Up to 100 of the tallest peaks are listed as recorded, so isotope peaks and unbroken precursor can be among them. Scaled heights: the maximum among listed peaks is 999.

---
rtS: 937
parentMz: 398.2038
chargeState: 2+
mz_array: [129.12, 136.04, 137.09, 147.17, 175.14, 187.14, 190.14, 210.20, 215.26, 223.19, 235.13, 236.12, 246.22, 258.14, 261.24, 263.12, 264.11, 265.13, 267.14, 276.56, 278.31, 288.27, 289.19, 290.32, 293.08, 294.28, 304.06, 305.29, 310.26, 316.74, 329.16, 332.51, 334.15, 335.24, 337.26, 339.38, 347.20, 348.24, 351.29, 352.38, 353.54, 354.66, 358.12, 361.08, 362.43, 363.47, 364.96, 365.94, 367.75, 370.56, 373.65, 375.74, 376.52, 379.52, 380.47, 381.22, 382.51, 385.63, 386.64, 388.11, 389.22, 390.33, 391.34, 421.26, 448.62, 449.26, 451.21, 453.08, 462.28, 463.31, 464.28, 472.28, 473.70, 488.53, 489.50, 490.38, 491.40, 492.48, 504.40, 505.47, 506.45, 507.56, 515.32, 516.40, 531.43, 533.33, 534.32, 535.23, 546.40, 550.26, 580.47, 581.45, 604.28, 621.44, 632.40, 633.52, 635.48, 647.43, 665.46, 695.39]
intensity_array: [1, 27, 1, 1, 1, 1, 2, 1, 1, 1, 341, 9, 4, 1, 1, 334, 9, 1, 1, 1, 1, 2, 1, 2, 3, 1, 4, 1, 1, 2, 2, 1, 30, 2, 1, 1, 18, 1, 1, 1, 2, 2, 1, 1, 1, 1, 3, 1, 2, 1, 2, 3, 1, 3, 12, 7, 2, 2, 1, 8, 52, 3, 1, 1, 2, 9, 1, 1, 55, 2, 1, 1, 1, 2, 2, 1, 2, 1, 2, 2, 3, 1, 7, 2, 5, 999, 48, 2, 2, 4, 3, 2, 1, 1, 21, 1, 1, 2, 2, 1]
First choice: YVADTAR (very strong, 99%)
Monoisotopic mass: 794.3923 Da; Cleavages seen: 3 of 6; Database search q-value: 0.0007; Source protein: Glutamate synthase (NADPH/NADH) small chain (SAMN02745229_00054, A0A1M5PPK3); Taxon: Butyrivibrio fibrisolvens; Precursor neutral mass: 794.393 Da; Order not fixed by the main ion series: D4-R7
Peaks accounted for: 235.13 is a2, 263.12 is b2, 334.15 is b3, 389.22 is precursor-H2O++, 462.28 is y4, 463.31 is y4 isotope, 533.33 is y5, 534.32 is y5 isotope, 632.40 is y6, 633.52 is y6 isotope

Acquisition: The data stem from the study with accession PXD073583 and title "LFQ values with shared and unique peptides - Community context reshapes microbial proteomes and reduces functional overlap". Recorded for this sample: medium: YCFA medium. Digestion protease: trypsin. Fragmentation was done with CID. Fragment tolerance: 0.5 m/z.